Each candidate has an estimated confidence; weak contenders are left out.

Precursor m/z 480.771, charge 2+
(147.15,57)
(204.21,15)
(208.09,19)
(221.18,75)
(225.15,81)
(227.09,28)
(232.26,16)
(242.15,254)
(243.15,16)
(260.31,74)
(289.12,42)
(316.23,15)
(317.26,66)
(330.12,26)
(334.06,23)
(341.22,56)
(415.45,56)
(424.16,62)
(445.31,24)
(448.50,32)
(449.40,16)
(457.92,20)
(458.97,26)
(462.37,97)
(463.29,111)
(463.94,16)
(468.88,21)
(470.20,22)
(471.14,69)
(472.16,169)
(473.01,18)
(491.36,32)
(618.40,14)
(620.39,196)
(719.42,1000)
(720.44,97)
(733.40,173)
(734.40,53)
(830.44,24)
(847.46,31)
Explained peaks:
719.42: y7
242.15: b2
620.39: y6
720.44: y7 isotope
225.15: b2-NH3
424.16: y8++
147.15: y1
341.22: b3
491.36: y5
847.46: y8
830.44: y8-NH3
470.20: b4
204.21: y2
Peptide call: IQVESTVGK
Confidence in the match: confident, 99%
Formula: C41H73N11O15 | Bonds covered: 6 of 8

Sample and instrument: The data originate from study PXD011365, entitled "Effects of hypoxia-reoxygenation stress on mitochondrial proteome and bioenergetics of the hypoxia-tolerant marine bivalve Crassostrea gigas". Sample: Magallana gigas. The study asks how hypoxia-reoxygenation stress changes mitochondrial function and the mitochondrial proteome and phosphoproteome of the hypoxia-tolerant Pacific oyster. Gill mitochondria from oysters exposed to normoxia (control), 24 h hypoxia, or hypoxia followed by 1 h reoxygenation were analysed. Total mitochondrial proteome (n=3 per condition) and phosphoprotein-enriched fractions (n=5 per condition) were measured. Sample conditions: material: gill mitochondria. The protease here was trypsin. Which fragmentation method? CID. Expect fragment mass errors of up to 0.5 m/z.